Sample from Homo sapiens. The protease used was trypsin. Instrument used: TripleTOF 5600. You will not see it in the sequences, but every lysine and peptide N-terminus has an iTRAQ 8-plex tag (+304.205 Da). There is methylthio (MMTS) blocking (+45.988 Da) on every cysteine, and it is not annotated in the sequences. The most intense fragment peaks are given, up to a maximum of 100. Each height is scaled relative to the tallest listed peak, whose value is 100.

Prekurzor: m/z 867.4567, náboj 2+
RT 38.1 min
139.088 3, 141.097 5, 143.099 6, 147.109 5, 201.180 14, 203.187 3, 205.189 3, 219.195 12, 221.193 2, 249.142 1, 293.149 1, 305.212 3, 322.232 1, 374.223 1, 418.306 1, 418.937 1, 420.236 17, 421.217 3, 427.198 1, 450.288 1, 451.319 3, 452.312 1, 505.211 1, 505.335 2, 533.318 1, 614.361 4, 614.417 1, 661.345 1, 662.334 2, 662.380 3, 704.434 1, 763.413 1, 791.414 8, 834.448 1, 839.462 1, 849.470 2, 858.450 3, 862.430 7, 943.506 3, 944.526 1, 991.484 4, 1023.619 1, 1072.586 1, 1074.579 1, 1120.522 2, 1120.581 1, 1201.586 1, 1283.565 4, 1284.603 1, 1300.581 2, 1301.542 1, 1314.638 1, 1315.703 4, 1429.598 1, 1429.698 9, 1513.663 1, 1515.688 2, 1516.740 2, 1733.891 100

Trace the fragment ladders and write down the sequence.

The uncharged mass of the precursor at m/z 867.4567 (2+) is 1732.899 Da.

y fragments, read from the C-terminus, starting with one water and one proton (19.018):
y1 451.319: +432.301 = K(+304.21)
y 943.506: +492.187 = a stretch that the mass alone does not identify
y 1201.586: +258.080 = possibly E + E
Whole peptide (MH+) minus the last y ion: 532.32 = maybe D + L/I, or E + V, after taking off the terminal +304.21; order not shown

b ions read from the N-terminal end; the starting point is a proton (1.007):
b1 420.236: +419.229 = D with the terminal +304.21
b2 533.318: +113.082 = L/I
b4 791.414: +258.096 = possibly E + E
b6 991.484: +200.070 = maybe A + E; order not shown
b7 1120.522: +129.038 = E
MH+ minus water minus the last b ion: 595.37 = maybe K(+304.21) + Y; order not shown

b 1120.522 plus y 451.319 differs from the neutral mass plus two protons by 163.07 = Y

From these steps alone: DL[258.096 Da][200.070 Da]EYK. Leu and Ile weigh the same, so both are written L.

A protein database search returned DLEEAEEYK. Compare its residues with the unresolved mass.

258.096 = EE (calculated 258.085)
200.070 = AE (calculated 200.080)
The whole peptide comes to 1732.898 Da, against 1732.899 measured.

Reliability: confident
Peak assignments: 305.212 intact tag, 420.236 b1, 451.319 y1, 505.335 a2, 533.318 b2, 763.413 a4, 791.414 b4, 834.448 a5, 858.450 precursor-H2O 2+, 862.430 b5, 943.506 y5, 991.484 b6, 1120.522 b7, 1201.586 y7, 1733.891 precursor